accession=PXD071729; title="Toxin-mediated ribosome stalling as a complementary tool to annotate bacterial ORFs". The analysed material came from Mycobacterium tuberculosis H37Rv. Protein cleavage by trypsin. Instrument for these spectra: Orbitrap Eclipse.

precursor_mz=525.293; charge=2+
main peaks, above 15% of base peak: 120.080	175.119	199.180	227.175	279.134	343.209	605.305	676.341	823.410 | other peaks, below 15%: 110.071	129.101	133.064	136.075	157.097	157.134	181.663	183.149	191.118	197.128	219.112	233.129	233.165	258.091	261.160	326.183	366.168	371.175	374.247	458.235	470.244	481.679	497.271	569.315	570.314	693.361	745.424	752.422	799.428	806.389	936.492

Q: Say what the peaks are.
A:
imm(F): 120.080
y1: 175.119
int(FA-CO): 191.118
a2: 199.180
int(FA): 219.112
b2: 227.175
int(LF-CO): 233.165
int(LF): 261.160
y3-NH3: 326.183
y3: 343.209
b3: 374.247
y4: 458.235
y5: 605.305
y6: 676.341
y7-NH3: 806.389
y7: 823.410
y8: 936.492

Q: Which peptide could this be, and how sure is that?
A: ILFAFDPAR, probability 99%

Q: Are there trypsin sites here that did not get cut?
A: None were missed.

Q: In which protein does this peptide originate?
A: Putative toxin HigB2 (higB2, O53468), residues 144 to 152; it is shared, with other genes numbering 1.

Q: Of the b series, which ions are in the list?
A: b2 and b3.

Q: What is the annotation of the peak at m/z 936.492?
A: Ion y8 is the peak at m/z 936.492: the last 8 residues (LFAFDPAR), charge 1+.